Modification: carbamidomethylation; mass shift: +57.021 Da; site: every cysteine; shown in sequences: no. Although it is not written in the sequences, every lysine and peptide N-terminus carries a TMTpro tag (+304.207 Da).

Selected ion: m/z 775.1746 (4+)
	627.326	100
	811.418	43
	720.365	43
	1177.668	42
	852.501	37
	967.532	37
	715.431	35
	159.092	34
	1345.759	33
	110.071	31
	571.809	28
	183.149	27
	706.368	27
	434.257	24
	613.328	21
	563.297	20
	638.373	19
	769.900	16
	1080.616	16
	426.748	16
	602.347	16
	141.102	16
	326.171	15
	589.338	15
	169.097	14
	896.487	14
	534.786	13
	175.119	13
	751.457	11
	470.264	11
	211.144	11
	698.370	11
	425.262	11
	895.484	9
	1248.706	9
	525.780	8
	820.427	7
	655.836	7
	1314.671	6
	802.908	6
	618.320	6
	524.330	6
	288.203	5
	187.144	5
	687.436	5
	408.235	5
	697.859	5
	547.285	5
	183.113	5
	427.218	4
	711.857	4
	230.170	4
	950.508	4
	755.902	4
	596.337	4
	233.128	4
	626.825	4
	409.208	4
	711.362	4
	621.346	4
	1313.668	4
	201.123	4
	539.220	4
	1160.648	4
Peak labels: 175.119 is y(1) +R; 288.203 is y(2) +L; 425.262 is y(3) +H; 524.330 is y(4) +V; 638.373 is y(5) +N; 751.457 is y(6) +I; 967.532 is y(8) +DT; 1080.616 is y(9) +L; 1177.668 is y(10) +P; 589.338 is y(10) 2+; 1248.706 is y(11) +A; 1345.759 is y(12) +P; 434.257 is b(1) +E; 602.347 is b(3) +PA; 715.431 is b(4) +I; 426.748 is b(5) 2+ +H; 470.264 is b(6) 2+ +S; 534.786 is b(7) 2+ +E; 563.297 is b(8) 2+ +G; 627.326 is b(9) 2+ +Q; 720.365 is b(10) 2+ +W; 769.900 is b(11) 2+ +V; 820.427 is b(12) 2+ +T; 408.235 is y(3)-NH3; 621.346 is y(5)-NH3; 950.508 is y(8)-NH3; 1160.648 is y(10)-NH3; 525.780 is b(7)-H2O 2+; 618.320 is b(9)-H2O 2+; 711.362 is b(10)-H2O 2+; 711.857 is b(10)-NH3 2+; 811.418 is b(12)-H2O 2+; 687.436 is a(4); 141.102 is int(PA-CO); 169.097 is int(PA); 183.113 is int(VT-H2O); 183.149 is int(LP-CO); 201.123 is int(VT); 211.144 is int(LP); 326.171 is int(PLD); 427.218 is int(PLDT); 110.071 is imm(H); 159.092 is imm(W)
Top hit: EPAIHSEGQWVTLPAPLDTINVHLR, secure, 99%
Mods: only the fixed ones; Error: +0.4 ppm; Share of listed intensity explained: 78%; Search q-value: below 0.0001; From protein: Lysosomal alpha-glucosidase (GAA, P10253); Location: 795-819; Species: Homo sapiens; Measured neutral mass: 3096.669 Da

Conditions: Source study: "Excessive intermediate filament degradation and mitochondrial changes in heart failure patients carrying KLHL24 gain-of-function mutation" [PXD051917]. Biological source: Homo sapiens. Protein cleavage by trypsin. The mass spectrometer used was Orbitrap Exploris 480, with HCD as the fragmentation method.